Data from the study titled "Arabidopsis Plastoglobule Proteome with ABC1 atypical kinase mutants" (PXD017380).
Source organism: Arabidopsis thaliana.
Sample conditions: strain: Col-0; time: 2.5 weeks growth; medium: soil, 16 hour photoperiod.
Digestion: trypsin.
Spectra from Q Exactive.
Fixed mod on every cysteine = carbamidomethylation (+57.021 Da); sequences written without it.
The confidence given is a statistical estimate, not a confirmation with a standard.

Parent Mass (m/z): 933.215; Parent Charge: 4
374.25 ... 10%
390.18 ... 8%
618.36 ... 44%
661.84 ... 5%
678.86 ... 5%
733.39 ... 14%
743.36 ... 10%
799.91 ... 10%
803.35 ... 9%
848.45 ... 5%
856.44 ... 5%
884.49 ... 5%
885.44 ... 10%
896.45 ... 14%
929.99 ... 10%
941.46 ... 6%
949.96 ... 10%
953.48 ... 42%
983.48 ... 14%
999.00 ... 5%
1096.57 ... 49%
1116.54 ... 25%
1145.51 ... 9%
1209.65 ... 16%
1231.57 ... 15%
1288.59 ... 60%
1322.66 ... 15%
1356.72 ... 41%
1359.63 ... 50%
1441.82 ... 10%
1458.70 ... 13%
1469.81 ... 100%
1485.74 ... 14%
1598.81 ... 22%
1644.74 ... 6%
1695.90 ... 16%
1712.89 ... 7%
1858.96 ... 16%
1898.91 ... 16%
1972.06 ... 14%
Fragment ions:
ion	m/z
y6	618.36
y7	733.39
y8	896.45
y9	953.48
y10	1116.54
y11	1231.57
y12	1288.59
y13	1359.63
y14	1458.70
b3	374.25
b12	1356.72
b12++	678.86
b13	1469.81
b15	1695.90
b15++	848.45
b16	1858.96
b16++	929.99
b17	1972.06
a13	1441.82
Peptide: IFLPDGLLDRSEIPEYLNGEVAGDYGYDPFGLGK - 90%
Modifications: none; Monoisotopic mass: 3728.8250 Da; Backbone bonds with an ion: 15 of 33; Residues whose order the peaks leave open: I1-L3, P4-E12, P14-E15, N18-E20, P29-K34